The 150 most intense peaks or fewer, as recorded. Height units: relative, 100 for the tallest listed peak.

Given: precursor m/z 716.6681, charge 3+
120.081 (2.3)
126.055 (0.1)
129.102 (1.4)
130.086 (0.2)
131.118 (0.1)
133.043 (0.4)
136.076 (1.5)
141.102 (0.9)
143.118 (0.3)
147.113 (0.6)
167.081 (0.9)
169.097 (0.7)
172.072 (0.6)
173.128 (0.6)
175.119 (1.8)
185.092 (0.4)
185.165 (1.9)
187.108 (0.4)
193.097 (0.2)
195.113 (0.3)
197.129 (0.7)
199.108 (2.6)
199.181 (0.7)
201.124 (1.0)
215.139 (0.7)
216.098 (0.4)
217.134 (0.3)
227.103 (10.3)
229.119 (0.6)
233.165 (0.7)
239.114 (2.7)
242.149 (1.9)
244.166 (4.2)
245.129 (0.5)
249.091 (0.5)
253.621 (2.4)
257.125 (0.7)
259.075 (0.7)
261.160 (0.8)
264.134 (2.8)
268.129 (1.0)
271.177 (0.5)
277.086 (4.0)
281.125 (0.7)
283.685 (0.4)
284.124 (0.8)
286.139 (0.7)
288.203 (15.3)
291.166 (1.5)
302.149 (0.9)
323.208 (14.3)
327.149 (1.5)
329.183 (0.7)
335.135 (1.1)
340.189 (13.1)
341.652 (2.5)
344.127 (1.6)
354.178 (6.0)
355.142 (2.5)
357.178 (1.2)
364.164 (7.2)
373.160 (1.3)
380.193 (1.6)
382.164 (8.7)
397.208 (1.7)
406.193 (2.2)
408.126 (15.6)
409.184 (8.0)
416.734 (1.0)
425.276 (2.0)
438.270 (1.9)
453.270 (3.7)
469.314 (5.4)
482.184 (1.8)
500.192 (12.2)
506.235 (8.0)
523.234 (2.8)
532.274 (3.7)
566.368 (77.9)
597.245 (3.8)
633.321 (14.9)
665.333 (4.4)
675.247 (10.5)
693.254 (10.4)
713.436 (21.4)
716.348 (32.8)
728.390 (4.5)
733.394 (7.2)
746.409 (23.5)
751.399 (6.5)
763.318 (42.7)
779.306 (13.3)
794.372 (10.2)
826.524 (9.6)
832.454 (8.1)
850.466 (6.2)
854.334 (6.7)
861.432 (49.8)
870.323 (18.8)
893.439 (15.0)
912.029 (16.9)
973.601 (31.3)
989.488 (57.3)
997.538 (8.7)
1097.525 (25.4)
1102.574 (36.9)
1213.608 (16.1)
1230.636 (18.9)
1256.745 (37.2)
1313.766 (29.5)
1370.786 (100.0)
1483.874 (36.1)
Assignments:
175.12 y(1)
288.20 y(2)
532.27 y(4)
633.32 y(5)
746.41 y(6)
861.43 y(7)
989.49 y(8)
1102.57 y(9)
1230.64 y(10)
277.09 b(2)
408.13 b(3)
693.25 b(6)
271.18 y(2)-NH3
1213.61 y(10)-NH3
259.08 b(2)-H2O
344.13 b(3)-CH4SO
675.25 b(6)-H2O
249.09 a(2)
268.13 int(PST-H2O)
286.14 int(PST)
354.18 int(PQQ)
357.18 int(LQN(+0.98))
Rank 1: M(+15.99)EMPSTPQQLQN(+0.98)LTEDIR [95%]
Modifications: oxidation on M1 and deamidation on N12
Calculated monoisotopic mass: 2146.9875 Da
Precursor error: -2.3 ppm
Explained intensity: 28%
Backbone bonds with an ion: 12 of 17
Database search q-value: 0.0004
From protein: Laminin subunit beta-1 (LAMB1, P07942)
Position in protein: 1531-1548
Protein's organism: Homo sapiens
Neutral mass: 2146.982 Da
Order not shown by the fragments: M1-E2, P4-T6, P7-Q8, E15-D16

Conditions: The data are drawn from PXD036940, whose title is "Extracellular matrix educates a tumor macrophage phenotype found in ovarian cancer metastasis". Species of origin: Homo sapiens. Decellularized tissue sections; ECM enriched, solubilized in 8 M urea, reduced, alkylated, Lys-C and trypsin digested; label-free nanoUPLC-MS/MS (Orbitrap), Mascot search. Proteins were subjected to digestion with trypsin. The measurements were made on Q Exactive.